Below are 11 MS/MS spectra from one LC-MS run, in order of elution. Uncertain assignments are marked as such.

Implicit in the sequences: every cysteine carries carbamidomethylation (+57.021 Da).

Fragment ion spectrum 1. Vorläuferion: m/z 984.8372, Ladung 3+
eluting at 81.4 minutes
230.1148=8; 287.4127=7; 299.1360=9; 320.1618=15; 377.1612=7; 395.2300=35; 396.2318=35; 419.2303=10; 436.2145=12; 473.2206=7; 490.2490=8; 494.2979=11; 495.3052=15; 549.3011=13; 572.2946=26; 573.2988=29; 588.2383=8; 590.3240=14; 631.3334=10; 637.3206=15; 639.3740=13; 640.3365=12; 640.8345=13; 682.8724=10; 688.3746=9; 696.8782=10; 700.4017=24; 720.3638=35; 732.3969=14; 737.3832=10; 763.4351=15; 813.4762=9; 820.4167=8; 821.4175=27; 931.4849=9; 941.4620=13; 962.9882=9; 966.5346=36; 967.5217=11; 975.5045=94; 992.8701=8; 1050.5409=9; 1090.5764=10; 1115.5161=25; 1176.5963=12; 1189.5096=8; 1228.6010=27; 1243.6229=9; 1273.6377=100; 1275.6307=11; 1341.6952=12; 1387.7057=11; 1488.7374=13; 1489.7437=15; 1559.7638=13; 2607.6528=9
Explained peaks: 436.2145 -> y4, 549.3011 -> y5, 763.4351 -> y7, 975.5045 -> y9, 1176.5963 -> y11, 1273.6377 -> y12, 637.3206 -> y12++, 1387.7057 -> y13, 1488.7374 -> y14, 1559.7638 -> y15, 1050.5409 -> b10, 640.3365 -> b12++, 696.8782 -> b13++, 732.3969 -> b14++, 631.3334 -> b12-H2O++, 299.1360 -> int. NPS, 640.8345 -> b12++ isotope, 1489.7437 -> y14 isotope
Potential peptides:
#1 GTLKGHNGWVTQIATNPSNPDTILSSSR at M+1 (fairly confident)
Share of listed intensity explained: 40%
Backbone bonds with an ion: 11 of 27
Species: Nematostella vectensis

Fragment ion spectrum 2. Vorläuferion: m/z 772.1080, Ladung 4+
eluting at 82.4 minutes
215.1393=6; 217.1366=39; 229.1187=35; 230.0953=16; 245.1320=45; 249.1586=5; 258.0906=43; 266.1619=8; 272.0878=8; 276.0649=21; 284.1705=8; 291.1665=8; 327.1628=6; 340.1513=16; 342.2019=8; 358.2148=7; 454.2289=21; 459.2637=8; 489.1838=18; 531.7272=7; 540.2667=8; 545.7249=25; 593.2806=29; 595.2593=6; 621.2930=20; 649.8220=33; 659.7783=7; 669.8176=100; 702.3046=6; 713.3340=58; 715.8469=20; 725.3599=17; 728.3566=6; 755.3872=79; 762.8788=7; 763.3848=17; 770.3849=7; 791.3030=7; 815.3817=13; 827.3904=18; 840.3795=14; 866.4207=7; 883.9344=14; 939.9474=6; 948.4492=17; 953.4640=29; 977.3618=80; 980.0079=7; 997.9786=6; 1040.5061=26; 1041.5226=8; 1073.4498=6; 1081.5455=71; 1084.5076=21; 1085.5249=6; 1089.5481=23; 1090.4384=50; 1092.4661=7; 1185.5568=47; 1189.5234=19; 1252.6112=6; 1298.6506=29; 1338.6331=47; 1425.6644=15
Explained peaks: 284.1705 -> y2, 755.3872 -> y6, 1081.5455 -> y9, 621.2930 -> y10++, 1338.6331 -> y11, 669.8176 -> y11++, 1425.6644 -> y12, 713.3340 -> y12++, 827.3904 -> y14++, 883.9344 -> y15++, 948.4492 -> y16++, 997.9786 -> y17++, 276.0649 -> b2, 791.3030 -> b8, 977.3618 -> b10, 489.1838 -> b10++, 1090.4384 -> b11, 545.7249 -> b11++, 1189.5234 -> b12, 595.2593 -> b12++, 659.7783 -> b13++, 266.1619 -> y2-H2O, 866.4207 -> y7-NH3, 939.9474 -> y16-NH3++, 1092.4661 -> b21-H2O++, 215.1393 -> int. TL, 229.1187 -> int. VE, 230.0953 -> int. PC-CO, 258.0906 -> int. PC, 342.2019 -> int. EIV
Potential peptides:
#1 DCSGGKGEGEIVELDISPCPTQPCTLHK at M+1 (fairly confident)
Share of listed intensity explained: 60%
Backbone bonds with an ion: 13 of 27

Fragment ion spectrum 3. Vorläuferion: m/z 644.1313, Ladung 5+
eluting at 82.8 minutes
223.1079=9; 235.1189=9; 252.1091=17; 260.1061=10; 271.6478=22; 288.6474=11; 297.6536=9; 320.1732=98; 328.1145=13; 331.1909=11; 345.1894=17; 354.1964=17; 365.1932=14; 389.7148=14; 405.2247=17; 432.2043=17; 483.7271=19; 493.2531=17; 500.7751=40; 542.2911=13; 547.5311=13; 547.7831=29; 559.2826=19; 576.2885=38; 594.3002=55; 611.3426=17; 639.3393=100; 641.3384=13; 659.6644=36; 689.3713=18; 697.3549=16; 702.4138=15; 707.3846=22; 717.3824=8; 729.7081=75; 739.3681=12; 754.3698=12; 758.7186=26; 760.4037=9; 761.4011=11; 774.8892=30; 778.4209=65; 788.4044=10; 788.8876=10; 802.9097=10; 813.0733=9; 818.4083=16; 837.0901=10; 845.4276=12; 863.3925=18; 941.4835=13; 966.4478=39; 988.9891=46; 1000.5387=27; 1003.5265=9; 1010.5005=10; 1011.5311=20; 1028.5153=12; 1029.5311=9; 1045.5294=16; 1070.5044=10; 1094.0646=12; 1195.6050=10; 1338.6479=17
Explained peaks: 405.2247 -> y3, 542.2911 -> y4, 271.6478 -> y4++, 639.3393 -> y5, 320.1732 -> y5++, 754.3698 -> y6, 966.4478 -> y8, 483.7271 -> y8++, 802.9097 -> y13++, 988.9891 -> y17++, 659.6644 -> y17+++, 1045.5294 -> y18++, 697.3549 -> y18+++, 1094.0646 -> y19++, 729.7081 -> y19+++, 758.7186 -> y20+++, 813.0733 -> y21+++, 252.1091 -> b2, 365.1932 -> b3, 493.2531 -> b4, 594.3002 -> b5, 297.6536 -> b5++, 707.3846 -> b6, 354.1964 -> b6++, 778.4209 -> b7, 389.7148 -> b7++, 941.4835 -> b8, 1028.5153 -> b9, 576.2885 -> b5-H2O, 288.6474 -> b5-H2O++, 689.3713 -> b6-H2O, 345.1894 -> b6-H2O++, 760.4037 -> b7-H2O, 761.4011 -> b7-NH3, 1010.5005 -> b9-H2O, 235.1189 -> int. PH, 328.1145 -> int. PDD
Potential peptides:
#1 HNIQTIAYSPLGSLDRPWAKPDDPHVMR at M+2 (confident)
Share of listed intensity explained: 69%
Backbone bonds with an ion: 16 of 27

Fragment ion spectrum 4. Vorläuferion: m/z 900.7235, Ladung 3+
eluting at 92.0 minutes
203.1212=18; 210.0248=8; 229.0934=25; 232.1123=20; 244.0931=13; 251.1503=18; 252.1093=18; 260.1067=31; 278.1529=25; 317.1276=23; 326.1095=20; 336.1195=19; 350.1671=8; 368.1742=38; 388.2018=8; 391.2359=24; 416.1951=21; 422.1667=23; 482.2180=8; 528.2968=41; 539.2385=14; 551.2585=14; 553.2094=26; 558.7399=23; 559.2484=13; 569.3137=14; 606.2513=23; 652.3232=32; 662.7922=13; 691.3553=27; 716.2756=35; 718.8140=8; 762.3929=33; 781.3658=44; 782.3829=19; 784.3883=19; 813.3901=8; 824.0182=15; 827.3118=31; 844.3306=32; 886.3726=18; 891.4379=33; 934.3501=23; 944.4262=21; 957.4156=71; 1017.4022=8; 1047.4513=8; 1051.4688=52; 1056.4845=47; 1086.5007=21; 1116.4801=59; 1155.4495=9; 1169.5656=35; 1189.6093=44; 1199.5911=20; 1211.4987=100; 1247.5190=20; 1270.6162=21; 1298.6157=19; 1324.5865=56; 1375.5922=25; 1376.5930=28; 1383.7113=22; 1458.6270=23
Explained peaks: 278.1529 -> y2, 391.2359 -> y3, 528.2968 -> y4, 691.3553 -> y5, 762.3929 -> y6, 891.4379 -> y7, 1051.4688 -> y8, 1211.4987 -> y9, 606.2513 -> y9++, 1324.5865 -> y10, 662.7922 -> y10++, 368.1742 -> b3, 482.2180 -> b4, 539.2385 -> b5, 652.3232 -> b6, 781.3658 -> b7, 944.4262 -> b8, 1116.4801 -> b10, 558.7399 -> b10++, 1247.5190 -> b11, 1375.5922 -> b12, 350.1671 -> b3-H2O, 203.1212 -> a2, 232.1123 -> int. MQ-CO, 251.1503 -> int. HL, 252.1093 -> int. HN, 260.1067 -> int. MQ, 336.1195 -> int. YGD, 1376.5930 -> b12 isotope
Potential peptides:
#1 MVHNGIEYGDMQLCCEAYHLMK at M+1 (fairly confident)
Share of listed intensity explained: 53%
Backbone bonds with an ion: 17 of 21

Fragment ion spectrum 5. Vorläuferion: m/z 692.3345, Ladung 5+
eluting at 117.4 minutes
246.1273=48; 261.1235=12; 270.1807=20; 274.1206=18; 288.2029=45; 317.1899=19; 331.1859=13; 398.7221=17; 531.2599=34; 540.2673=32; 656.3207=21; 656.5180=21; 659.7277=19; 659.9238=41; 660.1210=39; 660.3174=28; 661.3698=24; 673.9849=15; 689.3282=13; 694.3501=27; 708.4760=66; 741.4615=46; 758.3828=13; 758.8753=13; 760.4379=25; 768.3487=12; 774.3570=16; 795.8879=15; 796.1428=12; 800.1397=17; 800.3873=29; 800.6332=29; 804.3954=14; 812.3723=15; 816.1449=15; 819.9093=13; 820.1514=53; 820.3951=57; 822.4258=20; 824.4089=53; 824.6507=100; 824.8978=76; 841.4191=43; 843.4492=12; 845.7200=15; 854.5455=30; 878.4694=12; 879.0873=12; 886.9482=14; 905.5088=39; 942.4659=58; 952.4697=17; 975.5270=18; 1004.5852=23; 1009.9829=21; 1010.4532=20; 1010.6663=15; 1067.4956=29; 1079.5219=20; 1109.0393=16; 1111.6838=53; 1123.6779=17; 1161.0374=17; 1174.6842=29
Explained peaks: 288.2029 -> y2, 694.3501 -> y5, 841.4191 -> y6, 942.4659 -> y7, 1079.5219 -> y8, 540.2673 -> y8++, 758.3828 -> y11++, 822.4258 -> y12++, 886.9482 -> y13++, 952.4697 -> y14++, 1009.9829 -> y15++, 1067.4956 -> y16++, 845.7200 -> y19+++, 261.1235 -> b2, 531.2599 -> y8-H2O++, 270.1807 -> int. GIV, 661.3698 -> int. PIE(me)HGI
Potential peptides:
#1 YPIE(me)HGIVTNWDDMEKIWHHTFYNELR (leaning)
#2 YPIEHGIVTNWD(me)DMEKIWHHTFYNELR (doubtful)

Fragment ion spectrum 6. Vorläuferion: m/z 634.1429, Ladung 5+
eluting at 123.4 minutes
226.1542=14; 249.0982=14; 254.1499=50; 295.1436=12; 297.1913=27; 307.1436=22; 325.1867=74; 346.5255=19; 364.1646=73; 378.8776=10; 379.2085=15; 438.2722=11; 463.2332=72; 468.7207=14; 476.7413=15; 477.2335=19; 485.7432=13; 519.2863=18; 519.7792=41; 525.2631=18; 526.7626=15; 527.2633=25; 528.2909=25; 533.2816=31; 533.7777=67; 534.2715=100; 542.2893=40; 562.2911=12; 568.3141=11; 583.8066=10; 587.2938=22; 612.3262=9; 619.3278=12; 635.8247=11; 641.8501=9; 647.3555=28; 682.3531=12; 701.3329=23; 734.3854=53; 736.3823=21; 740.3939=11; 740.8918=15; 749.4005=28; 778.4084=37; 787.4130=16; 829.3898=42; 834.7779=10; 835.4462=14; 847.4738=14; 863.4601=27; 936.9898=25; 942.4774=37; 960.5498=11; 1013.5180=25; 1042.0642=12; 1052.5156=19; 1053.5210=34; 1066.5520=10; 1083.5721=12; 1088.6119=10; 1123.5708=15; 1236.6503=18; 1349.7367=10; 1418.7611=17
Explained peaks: 307.1436 -> y2, 364.1646 -> y3, 463.2332 -> y4, 534.2715 -> y5, 647.3555 -> y6, 734.3854 -> y7, 847.4738 -> y8, 960.5498 -> y9, 1088.6119 -> y10, 641.8501 -> y12++, 778.4084 -> y14++, 863.4601 -> y16++, 936.9898 -> y17++, 1042.0642 -> y19++, 379.2085 -> b3, 485.7432 -> b8++, 1083.5721 -> b9, 542.2893 -> b9++, 749.4005 -> b13++, 249.0982 -> b2-NH3, 476.7413 -> b8-H2O++, 477.2335 -> b8-NH3++, 1066.5520 -> b9-NH3, 533.2816 -> b9-H2O++, 533.7777 -> b9-NH3++, 740.3939 -> b13-H2O++, 740.8918 -> b13-NH3++, 325.1867 -> int. NPI
Potential peptides:
#1 QHIHDKNPIPLFGICLGHQLLSLAVGCK at M+1 (confident)
Share of listed intensity explained: 55%
Backbone bonds with an ion: 17 of 27
Species: Nematostella vectensis

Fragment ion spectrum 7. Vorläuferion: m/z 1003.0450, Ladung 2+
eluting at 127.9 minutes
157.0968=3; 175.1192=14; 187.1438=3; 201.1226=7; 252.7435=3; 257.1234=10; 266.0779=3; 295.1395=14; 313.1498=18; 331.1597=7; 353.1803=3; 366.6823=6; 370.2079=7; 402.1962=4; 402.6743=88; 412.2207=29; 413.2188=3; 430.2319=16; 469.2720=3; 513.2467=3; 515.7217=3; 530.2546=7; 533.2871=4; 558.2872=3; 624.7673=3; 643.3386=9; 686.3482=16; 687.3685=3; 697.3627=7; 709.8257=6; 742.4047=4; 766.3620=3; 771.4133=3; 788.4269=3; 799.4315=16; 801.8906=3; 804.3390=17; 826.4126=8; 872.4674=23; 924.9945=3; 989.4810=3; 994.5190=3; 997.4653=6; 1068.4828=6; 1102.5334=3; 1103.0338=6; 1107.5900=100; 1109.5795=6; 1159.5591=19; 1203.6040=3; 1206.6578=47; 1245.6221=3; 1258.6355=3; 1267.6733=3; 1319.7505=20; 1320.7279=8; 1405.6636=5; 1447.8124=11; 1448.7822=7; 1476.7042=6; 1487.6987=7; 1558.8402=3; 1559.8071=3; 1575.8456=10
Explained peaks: 175.1192 -> y1, 513.2467 -> y4, 697.3627 -> y6, 826.4126 -> y7, 1107.5900 -> y10, 1206.6578 -> y11, 1319.7505 -> y12, 1447.8124 -> y13, 1575.8456 -> y14, 788.4269 -> y14++, 924.9945 -> y17++, 157.0968 -> b1, 331.1597 -> b3, 430.2319 -> b4, 558.2872 -> b5, 686.3482 -> b6, 799.4315 -> b7, 1558.8402 -> y14-NH3, 872.4674 -> y16-H2O++, 313.1498 -> b3-H2O, 412.2207 -> b4-H2O, 994.5190 -> precursor-NH3++, 257.1234 -> int. QQ, 370.2079 -> int. QQI, 402.1962 -> int. SSVQ
Potential peptides:
#1 (carb)-ISSVQQIVPALELANSHR (fairly confident)
Share of listed intensity explained: 56%
Backbone bonds with an ion: 11 of 17
Species: Nematostella vectensis

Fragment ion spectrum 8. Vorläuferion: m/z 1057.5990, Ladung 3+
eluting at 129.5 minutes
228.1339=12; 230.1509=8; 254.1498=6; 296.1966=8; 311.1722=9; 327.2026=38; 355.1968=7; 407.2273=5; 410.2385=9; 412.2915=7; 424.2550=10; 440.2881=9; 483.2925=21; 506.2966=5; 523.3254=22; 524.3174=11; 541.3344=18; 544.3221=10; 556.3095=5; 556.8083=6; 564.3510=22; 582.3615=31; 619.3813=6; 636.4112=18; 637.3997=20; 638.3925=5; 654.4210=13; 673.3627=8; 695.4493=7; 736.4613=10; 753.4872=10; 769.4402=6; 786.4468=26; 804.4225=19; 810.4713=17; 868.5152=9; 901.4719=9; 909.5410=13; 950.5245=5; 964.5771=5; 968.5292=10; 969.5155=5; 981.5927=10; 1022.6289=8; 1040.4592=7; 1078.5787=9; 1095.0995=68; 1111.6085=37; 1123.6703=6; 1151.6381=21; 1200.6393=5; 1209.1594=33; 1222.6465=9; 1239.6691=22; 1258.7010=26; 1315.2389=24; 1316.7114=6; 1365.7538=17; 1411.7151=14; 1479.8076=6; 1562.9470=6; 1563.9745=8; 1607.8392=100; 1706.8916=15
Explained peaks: 544.3221 -> y4, 673.3627 -> y5, 786.4468 -> y6, 901.4719 -> y7, 1111.6085 -> y9, 556.3095 -> y9++, 1239.6691 -> y10, 1411.7151 -> y12, 1607.8392 -> y14, 804.4225 -> y14++, 1706.8916 -> y15, 968.5292 -> y17++, 1095.0995 -> y20++, 1151.6381 -> y21++, 1209.1594 -> y22++, 1258.7010 -> y23++, 1315.2389 -> y24++, 1365.7538 -> y25++, 327.2026 -> b3, 440.2881 -> b4, 541.3344 -> b5, 654.4210 -> b6, 753.4872 -> b7, 868.5152 -> b8, 981.5927 -> b9, 1562.9470 -> b15, 1222.6465 -> y10-NH3, 1200.6393 -> y22-NH3++, 523.3254 -> b5-H2O, 636.4112 -> b6-H2O, 637.3997 -> b6-NH3, 736.4613 -> b7-NH3, 964.5771 -> b9-NH3, 412.2915 -> a4, 228.1339 -> int. LN, 230.1509 -> int. TK, 254.1498 -> int. PGV, 296.1966 -> int. VPV, 355.1968 -> int. PGVT, 483.2925 -> int. PGVTK, 582.3615 -> int. PGVTKV, 556.8083 -> y9++ isotope
Potential peptides:
#1 VLNLTLVDLPGVTKVPVGDQPLDIEQQIR at M+1 (confident)
Share of listed intensity explained: 81%
Backbone bonds with an ion: 17 of 28
Species: Nematostella vectensis

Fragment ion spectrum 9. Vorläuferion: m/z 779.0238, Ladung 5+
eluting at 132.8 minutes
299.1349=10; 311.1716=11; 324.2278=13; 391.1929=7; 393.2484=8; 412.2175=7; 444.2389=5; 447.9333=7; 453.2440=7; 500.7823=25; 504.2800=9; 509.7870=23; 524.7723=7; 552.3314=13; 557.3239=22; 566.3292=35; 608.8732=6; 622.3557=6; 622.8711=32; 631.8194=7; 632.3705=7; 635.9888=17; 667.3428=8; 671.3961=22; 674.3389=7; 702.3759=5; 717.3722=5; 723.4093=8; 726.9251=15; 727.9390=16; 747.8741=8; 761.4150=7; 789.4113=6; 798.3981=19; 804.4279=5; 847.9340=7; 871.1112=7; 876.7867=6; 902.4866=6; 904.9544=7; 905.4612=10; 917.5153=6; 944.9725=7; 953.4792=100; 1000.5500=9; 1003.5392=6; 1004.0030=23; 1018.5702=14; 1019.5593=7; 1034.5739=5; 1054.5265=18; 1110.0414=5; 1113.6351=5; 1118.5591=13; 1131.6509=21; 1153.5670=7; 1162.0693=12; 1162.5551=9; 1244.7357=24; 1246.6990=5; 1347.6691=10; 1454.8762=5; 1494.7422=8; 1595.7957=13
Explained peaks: 391.1929 -> y3, 504.2800 -> y4, 632.3705 -> y5, 761.4150 -> y6, 1003.5392 -> y8, 1118.5591 -> y9, 1347.6691 -> y11, 674.3389 -> y11++, 1494.7422 -> y12, 747.8741 -> y12++, 1595.7957 -> y13, 798.3981 -> y13++, 847.9340 -> y14++, 904.9544 -> y15++, 953.4792 -> y16++, 635.9888 -> y16+++, 1004.0030 -> y17++, 1054.5265 -> y18++, 1162.0693 -> y20++, 917.5153 -> b10, 1018.5702 -> b11, 509.7870 -> b11++, 1131.6509 -> b12, 566.3292 -> b12++, 1244.7357 -> b13, 622.8711 -> b13++, 671.3961 -> b14++, 1454.8762 -> b15, 727.9390 -> b15++, 944.9725 -> y16-NH3++, 1110.0414 -> y19-NH3++, 1153.5670 -> y20-NH3++, 1000.5500 -> b11-H2O, 500.7823 -> b11-H2O++, 1113.6351 -> b12-H2O, 557.3239 -> b12-H2O++, 311.1716 -> int. PNV, 324.2278 -> int. ILP, 412.2175 -> int. TPNV, 905.4612 -> y15++ isotope
Potential peptides:
#1 IPVIGGHSGVTILPLLSQTTPNVTFTQDELEKLTDR at M+1 (confident)
Share of listed intensity explained: 78%
Backbone bonds with an ion: 21 of 35
Species: Nematostella vectensis

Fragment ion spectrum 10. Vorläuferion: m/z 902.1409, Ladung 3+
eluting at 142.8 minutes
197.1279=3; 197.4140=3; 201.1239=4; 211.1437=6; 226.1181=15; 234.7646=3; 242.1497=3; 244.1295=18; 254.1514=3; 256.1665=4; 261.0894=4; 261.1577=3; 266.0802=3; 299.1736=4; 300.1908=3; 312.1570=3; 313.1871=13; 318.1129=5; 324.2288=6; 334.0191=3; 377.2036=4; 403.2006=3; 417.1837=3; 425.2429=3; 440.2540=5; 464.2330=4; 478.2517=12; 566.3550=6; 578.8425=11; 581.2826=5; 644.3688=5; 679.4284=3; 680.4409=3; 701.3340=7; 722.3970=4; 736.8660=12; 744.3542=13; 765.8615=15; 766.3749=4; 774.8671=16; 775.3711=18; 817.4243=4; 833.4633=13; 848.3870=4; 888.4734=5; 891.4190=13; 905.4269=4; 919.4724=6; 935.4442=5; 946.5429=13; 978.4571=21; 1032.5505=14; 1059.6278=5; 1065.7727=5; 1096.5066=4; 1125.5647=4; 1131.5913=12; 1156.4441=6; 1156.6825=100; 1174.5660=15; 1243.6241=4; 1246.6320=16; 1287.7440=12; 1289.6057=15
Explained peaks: 377.2036 -> y3, 478.2517 -> y4, 833.4633 -> y7, 946.5429 -> y8, 1059.6278 -> y9, 1156.6825 -> y10, 578.8425 -> y10++, 1287.7440 -> y11, 644.3688 -> y11++, 256.1665 -> b2, 313.1871 -> b3, 581.2826 -> b5, 744.3542 -> b6, 891.4190 -> b7, 978.4571 -> b8, 1174.5660 -> b10, 1289.6057 -> b11, 774.8671 -> b13++, 765.8615 -> b13-H2O++, 197.1279 -> int. PV, 211.1437 -> int. PL, 244.1295 -> int. DK, 312.1570 -> int. PVD, 324.2288 -> int. PLL, 440.2540 -> int. PVDK, 566.3550 -> int. PLLEI, 775.3711 -> b13++ isotope
Potential peptides:
#1 (carb)-VIGMHYFSPVDKMPLLEIITTEK (fairly confident)
Share of listed intensity explained: 66%
Backbone bonds with an ion: 15 of 22
Species: Nematostella vectensis

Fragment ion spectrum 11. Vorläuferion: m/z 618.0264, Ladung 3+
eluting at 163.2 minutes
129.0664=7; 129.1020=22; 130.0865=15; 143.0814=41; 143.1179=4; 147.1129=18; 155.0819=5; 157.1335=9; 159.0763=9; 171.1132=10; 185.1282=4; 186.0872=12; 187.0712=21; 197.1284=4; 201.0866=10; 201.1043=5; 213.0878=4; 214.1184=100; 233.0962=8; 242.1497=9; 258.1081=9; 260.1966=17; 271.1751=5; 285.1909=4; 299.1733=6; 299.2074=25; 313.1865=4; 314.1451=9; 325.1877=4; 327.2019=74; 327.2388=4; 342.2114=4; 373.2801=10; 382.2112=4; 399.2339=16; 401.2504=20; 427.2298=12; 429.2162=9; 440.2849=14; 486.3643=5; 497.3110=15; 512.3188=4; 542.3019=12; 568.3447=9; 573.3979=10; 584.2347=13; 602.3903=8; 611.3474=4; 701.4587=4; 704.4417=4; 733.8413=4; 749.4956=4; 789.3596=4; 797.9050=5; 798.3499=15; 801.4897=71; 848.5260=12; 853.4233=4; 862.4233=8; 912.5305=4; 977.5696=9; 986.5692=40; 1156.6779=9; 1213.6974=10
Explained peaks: 147.1129 -> y1, 260.1966 -> y2, 373.2801 -> y3, 486.3643 -> y4, 573.3979 -> y5, 704.4417 -> y6, 801.4897 -> y7, 401.2504 -> y7++, 986.5692 -> y9, 1156.6779 -> y11, 1213.6974 -> y12, 143.0814 -> b1, 214.1184 -> b2, 327.2019 -> b3, 440.2849 -> b4, 497.3110 -> b5, 568.3447 -> b6, 129.1020 -> y1-H2O, 130.0865 -> y1-NH3, 299.2074 -> a3, 129.0664 -> int. GA, 143.1179 -> int. LG-CO, 157.1335 -> int. AI-CO, 171.1132 -> int. LG, 185.1282 -> int. AI, 186.0872 -> int. GQ, 242.1497 -> int. LGA, 299.1733 -> int. IGQ, 313.1865 -> int. LGAA, 429.2162 -> int. PMSL, 542.3019 -> int. PMSLL
Potential peptides:
#1 (carb)-VAILGAAGGIGQPMSLLLK (fairly confident)
Share of listed intensity explained: 72%
Backbone bonds with an ion: 16 of 18
Species: Nematostella vectensis

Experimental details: The analysed material came from Nematostella vectensis. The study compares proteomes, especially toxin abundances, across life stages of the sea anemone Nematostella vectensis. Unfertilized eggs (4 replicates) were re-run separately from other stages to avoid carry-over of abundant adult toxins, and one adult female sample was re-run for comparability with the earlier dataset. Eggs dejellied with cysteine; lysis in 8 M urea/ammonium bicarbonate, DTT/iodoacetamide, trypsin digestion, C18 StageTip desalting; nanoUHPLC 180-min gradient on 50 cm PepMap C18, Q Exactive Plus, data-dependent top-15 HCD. The digest was prepared with trypsin. The fragments were produced by HCD.